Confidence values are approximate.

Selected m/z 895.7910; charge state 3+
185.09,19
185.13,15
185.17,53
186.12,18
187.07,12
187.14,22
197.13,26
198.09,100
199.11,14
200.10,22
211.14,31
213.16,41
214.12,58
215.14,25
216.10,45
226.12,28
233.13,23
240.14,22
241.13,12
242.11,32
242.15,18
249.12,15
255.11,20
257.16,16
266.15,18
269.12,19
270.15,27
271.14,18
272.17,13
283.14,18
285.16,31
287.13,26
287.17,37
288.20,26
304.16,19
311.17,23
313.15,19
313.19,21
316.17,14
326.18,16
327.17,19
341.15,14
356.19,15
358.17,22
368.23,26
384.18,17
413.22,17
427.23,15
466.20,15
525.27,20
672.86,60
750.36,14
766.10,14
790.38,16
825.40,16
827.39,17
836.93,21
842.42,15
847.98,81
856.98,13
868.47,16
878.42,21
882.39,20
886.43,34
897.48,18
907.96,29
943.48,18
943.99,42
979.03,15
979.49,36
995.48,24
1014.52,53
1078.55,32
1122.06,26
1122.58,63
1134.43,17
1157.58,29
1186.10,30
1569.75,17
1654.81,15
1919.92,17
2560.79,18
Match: ASGVGASGAAAAAAAAADSELLLEAERER
Estimated probability: 0.90
Molecular formula: C110H185N35O43
Monoisotopic mass: 2684.3365 Da
Explained intensity: 32%
Backbone bonds with an ion: 11 of 28
From protein: Uncharacterized protein (CHLRE_10g424000v5, A0A2K3D9D7)
Protein positions: 366-394
Precursor neutral mass: 2684.351 Da
Order taken from the database: A1-G3, G8-A9, A15-D18, S19-R27, E28-R29
Assignments:
* 198.09 = b3-H2O
* 200.10 = internal-GAA
* 214.12 = internal-GVG
* 216.10 = b3
* 271.14 = internal-GAAA
* 285.16 = internal-GVGA
* 287.13 = y2-NH3
* 304.16 = y2
* 672.86 = y11++
* 836.93 = y15++
* 907.96 = y17++
* 943.48 = y18++
* 995.48 = b14-H2O
* 1014.52 = y20++
* 1078.55 = y22++
* 1122.06 = y23++
* 1157.58 = y24++
* 1186.10 = y25++
* 1654.81 = y15-H2O

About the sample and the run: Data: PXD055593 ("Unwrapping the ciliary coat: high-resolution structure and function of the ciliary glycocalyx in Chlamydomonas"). The sample was taken from Chlamydomonas reinhardtii. Recorded for this sample: strain: M32; genotype: wild type; material: isolated cilia. Digestion: trypsin. MS2 spectra: HCD, acquired on Q Exactive HF.